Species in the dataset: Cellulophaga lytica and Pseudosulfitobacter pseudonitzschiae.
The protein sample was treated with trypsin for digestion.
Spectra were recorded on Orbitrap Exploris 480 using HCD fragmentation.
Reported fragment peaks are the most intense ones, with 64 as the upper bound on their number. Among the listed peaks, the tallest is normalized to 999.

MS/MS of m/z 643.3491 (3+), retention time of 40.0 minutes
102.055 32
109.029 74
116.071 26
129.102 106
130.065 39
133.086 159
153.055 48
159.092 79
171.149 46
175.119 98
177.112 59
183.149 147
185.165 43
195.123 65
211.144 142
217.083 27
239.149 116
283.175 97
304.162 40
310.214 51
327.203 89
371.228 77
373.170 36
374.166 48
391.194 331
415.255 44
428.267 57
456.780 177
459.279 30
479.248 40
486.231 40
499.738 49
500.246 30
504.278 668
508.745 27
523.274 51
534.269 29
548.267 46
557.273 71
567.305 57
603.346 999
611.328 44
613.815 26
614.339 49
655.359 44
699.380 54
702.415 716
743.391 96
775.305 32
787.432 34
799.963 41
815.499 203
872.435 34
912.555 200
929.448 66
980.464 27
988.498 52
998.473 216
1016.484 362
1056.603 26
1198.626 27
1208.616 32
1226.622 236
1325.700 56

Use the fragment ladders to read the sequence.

Since the precursor at m/z 643.3491 has charge 3+, its neutral mass is 1927.025 Da.

y series, read from the C-terminus, starting from water plus a proton (19.018):
y1 175.119: +156.101 = R
y2 304.162: +129.043 = E
y3 391.194: +87.032 = S
y4 504.278: +113.084 = L/I
y5 603.346: +99.068 = V
y6 702.415: +99.069 = V
y7 815.499: +113.084 = L/I
y8 912.555: +97.056 = P
y10 1056.603: +144.048 = a gap that fits G + S (order open)
Between the last y ion and the whole peptide (MH+): 871.43 = an unresolved gap

b series | from N-terminus | start H+ (1.007):
b? 428.267: +427.260 = an unresolved gap
b? 614.339: +186.072 = W
b? 743.391: +129.052 = E
b? 872.435: +129.044 = E
b? 929.448: +57.013 = G
b? 1016.484: +87.036 = S
b? 1226.622: +210.138 = a gap that fits L/I + P (order open)
b? 1325.700: +99.078 = V

What the steps support is [427.260]WEEGSPLVVLSER; they leave the rest open. L = Leu or Ile.

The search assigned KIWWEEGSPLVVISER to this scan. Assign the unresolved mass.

- KIW: calculated 427.258, observed 427.260
Peptide mass: 1927.020 Da (calculated).

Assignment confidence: 0.99
Assignments: y1 (175.119); y2 (304.162); y3 (391.194); y4 (504.278); y5 (603.346); y6 (702.415); y7 (815.499); y8 (912.555); y8(2+) (456.780); y10 (1056.603); b3 (428.267); b4 (614.339); b5 (743.391); b6 (872.435); b7 (929.448); b8 (1016.484); b8(2+) (508.745); b9(2+) (557.273); b10 (1226.622); b10(2+) (613.815); b11 (1325.700); y3-NH3 (374.166); b8-H2O (998.473); b8-H2O(2+) (499.738); b9-H2O(2+) (548.267); b10-H2O (1208.616); a10 (1198.626); int(PL-CO) (183.149); int(PL) (211.144); int(SE) (217.083); int(PLV) (310.214); immonium E (102.055); immonium W (159.092)